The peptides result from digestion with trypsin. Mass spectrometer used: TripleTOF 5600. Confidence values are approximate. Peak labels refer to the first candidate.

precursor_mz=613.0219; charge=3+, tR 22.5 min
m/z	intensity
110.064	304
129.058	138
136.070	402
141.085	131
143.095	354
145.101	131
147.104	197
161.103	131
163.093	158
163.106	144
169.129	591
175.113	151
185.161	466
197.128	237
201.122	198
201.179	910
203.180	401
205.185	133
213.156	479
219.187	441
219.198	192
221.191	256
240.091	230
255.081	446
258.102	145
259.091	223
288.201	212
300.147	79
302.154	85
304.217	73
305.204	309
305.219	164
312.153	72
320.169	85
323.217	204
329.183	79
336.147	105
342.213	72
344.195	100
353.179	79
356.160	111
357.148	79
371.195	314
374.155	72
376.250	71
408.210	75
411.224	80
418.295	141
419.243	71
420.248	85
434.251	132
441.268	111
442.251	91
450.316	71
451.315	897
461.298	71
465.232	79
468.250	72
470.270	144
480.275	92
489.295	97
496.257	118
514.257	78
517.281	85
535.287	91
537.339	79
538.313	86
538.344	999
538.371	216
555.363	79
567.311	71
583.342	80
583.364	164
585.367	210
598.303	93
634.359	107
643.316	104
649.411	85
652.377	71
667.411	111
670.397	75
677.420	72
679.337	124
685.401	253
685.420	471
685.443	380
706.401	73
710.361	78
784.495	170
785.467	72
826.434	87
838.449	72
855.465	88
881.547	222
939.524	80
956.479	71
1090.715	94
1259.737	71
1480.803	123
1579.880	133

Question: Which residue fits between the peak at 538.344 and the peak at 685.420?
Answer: Taking the difference yields 147.076, in agreement with phenylalanine (F), residue mass 147.068.

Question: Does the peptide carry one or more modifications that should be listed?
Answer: Yes, report an iTRAQ 8-plex tag on K14.

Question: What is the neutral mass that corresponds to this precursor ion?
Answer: 1836.044 Da; that is (m/z − 1.00728) times 3.

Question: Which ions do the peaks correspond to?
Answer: y1 +K[iTRAQ8plex] 451.32 | y2 +S 538.34 | y3 +F 685.42 | y4 +V 784.50 | y5 +P 881.55 | y5(2+) 441.27 | b2 +VL 213.16 | b4 +EQ 470.27 | b5 +L 583.34 | b8 +SGQ 855.47 | y3-H2O 667.41 | b6-H2O 652.38 | b7-NH3 710.36 | int QLS 329.18 | int PVF 344.20 | int LEQ-H2O 353.18 | int LEQ 371.20

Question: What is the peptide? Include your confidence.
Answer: VLEQLSGQTPVFSK[iTRAQ8plex]
Est. probability: 99%

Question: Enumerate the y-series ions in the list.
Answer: y1, y2, y3, y4 and y5.

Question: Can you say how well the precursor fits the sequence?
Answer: The calculated m/z equals 613.0173; accordingly, the error equals +7.6 ppm.